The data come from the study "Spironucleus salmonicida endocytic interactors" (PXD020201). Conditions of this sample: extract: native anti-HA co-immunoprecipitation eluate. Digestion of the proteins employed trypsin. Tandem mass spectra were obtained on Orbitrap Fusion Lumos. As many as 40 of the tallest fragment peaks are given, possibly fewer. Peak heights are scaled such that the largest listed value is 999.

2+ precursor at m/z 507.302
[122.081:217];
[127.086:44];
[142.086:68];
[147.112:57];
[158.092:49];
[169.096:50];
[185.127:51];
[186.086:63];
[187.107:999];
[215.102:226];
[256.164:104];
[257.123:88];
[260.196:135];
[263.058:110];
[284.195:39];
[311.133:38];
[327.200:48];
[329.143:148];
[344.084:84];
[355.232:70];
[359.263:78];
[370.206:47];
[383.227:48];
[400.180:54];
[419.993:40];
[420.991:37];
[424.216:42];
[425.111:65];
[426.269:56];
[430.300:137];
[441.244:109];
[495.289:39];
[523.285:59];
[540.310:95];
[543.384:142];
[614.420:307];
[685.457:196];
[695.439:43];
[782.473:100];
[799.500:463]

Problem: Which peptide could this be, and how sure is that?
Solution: DVNAAIAVIK
ID confidence: secure, 99%
Other candidates: none close

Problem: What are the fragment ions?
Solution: 147.11 = y1, 158.09 = int NA-28, 185.13 = int AI, 186.09 = int NA, 187.11 = a2, 215.10 = b2, 256.16 = int AAI, 257.12 = int NAA, 260.20 = y2, 284.20 = int IAV, 311.13 = b3-18, 327.20 = int AAIA, 329.14 = b3, 355.23 = int AIAV, 359.26 = y3, 370.21 = int NAAI, 400.18 = b4, 430.30 = y4, 543.38 = y5, 614.42 = y6, 685.46 = y7, 782.47 = y8-17, 799.50 = y8

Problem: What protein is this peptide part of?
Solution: Tubulin alpha chain (SS50377_14721, V6LKH9), residues 327 to 336 (other genes whose proteins hold it: 3).

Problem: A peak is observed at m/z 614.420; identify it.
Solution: Ion y6 is the peak at m/z 614.420: the last 6 residues (AIAVIK), charge 1+.